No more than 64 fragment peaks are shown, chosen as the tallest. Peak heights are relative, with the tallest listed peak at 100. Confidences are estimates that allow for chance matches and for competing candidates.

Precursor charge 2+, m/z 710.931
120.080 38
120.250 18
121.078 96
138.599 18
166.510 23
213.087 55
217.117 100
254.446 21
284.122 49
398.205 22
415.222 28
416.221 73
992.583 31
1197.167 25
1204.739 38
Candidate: RLPLVNEGLVIPT, toss-up
Measured neutral mass: 1419.847 Da
Ion assignments:
120.080 38 ?
120.250 18 ?
121.078 96 ?
138.599 18 ?
166.510 23 ?
213.087 55 ?
217.117 100 y(2)
254.446 21 ?
284.122 49 ?
398.205 22 ?
415.222 28 ?
416.221 73 ?
992.583 31 b(9)
1197.167 25 ?
1204.739 38 b(11)

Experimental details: Sampled organism(s): Physcomitrium patens. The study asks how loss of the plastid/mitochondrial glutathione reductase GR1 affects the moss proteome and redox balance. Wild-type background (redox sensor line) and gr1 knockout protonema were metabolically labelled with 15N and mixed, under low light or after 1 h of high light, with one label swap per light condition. Sample details: material: protonema; treatment: high light; time: 1 h; mixed genotypes: wild type background (plastid roGFP2 sensor line) and gr1 knockout. Proteins were digested with trypsin. Mass spectrometer: Q Exactive. Fragmentation method: HCD.